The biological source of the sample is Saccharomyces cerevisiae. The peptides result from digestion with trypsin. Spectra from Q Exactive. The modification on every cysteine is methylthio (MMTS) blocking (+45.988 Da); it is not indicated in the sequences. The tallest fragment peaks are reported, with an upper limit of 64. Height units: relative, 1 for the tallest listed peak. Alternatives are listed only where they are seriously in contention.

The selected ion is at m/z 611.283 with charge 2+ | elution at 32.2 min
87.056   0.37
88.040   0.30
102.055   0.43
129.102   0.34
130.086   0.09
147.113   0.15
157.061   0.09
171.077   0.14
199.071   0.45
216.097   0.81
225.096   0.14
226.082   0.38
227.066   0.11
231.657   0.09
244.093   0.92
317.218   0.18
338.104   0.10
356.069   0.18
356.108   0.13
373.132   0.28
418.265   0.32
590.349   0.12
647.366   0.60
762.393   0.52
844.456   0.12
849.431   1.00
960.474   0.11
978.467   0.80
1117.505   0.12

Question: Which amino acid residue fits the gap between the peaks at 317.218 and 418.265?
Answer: The separation is 101.047, consistent with threonine (T) at residue mass 101.048.

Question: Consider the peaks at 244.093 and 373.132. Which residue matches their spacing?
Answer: Observed difference: 129.039. Matching residue: glutamate (E). Residue mass: 129.043.

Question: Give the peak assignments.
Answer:
y1	147.113
y3	317.218
y4	418.265
y6	590.349
y7	647.366
y8	762.393
y9	849.431
y10	978.467
b2	244.093
b3	373.132
y1-H2O	129.102
y1-NH3	130.086
y10-H2O	960.474
b2-H2O	226.082
b2-NH3	227.066
b3-NH3	356.108
a1	87.056
a2	216.097
imm D	88.040
imm E	102.055

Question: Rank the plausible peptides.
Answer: {"NEESDGTATGLK": "99%"}

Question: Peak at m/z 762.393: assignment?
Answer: m/z 762.393 is due to y8, that is, the last 8 residues (DGTATGLK), charge 1+.

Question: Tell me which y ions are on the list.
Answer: y1, y3, y4, y6, y7, y8, y9 and y10.

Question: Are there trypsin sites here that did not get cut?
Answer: It has none.

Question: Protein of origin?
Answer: Uncharacterized protein YDR239C (YDR239C, Q03780), residues 622 to 633.